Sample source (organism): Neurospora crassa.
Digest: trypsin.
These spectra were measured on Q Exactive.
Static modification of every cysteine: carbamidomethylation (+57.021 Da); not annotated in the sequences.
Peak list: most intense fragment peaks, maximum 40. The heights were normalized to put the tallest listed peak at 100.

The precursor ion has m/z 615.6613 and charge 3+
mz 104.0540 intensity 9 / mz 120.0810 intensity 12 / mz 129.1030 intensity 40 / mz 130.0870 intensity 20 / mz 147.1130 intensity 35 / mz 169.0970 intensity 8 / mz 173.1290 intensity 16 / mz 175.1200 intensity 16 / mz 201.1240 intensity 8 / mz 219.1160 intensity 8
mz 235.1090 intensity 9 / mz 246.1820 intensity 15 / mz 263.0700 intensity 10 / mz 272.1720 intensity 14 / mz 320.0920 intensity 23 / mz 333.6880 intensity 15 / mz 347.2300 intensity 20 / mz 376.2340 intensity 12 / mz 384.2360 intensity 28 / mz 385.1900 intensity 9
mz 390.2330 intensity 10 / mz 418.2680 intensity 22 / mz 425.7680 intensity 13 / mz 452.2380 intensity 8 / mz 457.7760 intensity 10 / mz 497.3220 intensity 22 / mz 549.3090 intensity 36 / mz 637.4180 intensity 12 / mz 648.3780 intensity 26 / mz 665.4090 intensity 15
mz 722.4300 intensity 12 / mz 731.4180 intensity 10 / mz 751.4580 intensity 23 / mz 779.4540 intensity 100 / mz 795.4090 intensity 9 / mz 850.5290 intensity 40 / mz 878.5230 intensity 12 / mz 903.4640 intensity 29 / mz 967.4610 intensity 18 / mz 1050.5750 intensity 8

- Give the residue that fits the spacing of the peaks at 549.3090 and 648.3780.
  A gap of 99.0690 fits valine (V), residue mass 99.0684.

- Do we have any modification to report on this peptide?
  Modified: yes (oxidation on M12).

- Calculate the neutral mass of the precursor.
  Using (m/z − 1.00728) × 3, the mass is 1843.962 Da.

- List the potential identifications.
  1. LNRLPAGGVGDM(ox)VMATVK | 99%

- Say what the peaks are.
  779.4540 [b8], 850.5290 [a9], 129.1030 [y1-H2O], 549.3090 [y5], 147.1130 [y1], 903.4640 [y9-CH4SO], 384.2360 [b3], 648.3780 [y6], 751.4580 [a8], 320.0920 [internal GDM(ox)], 418.2680 [y4], 497.3220 [b4], 130.0870 [y1-NH3], 347.2300 [y3], 967.4610 [y9], 665.4090 [b6], 246.1820 [y2], 878.5230 [b9], 722.4300 [b7], 637.4180 [a6], 731.4180 [y7-CH4SO], 390.2330 [b8^2], 263.0700 [internal DM(ox)], 104.0540 [M immonium], 795.4090 [y7], 169.0970 [internal PA], 201.1240 [y4-NH3^2], 1050.5750 [b11]

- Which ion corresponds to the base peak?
  It is b8 at m/z 779.4540: the first 8 residues (LNRLPAGG), charge 1+.

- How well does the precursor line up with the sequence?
  Theory gives m/z 615.6622; the error is then -1.5 ppm.

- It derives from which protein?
  60S ribosomal protein L23 (NCU02905, Q7SHJ9), residues 48 to 65.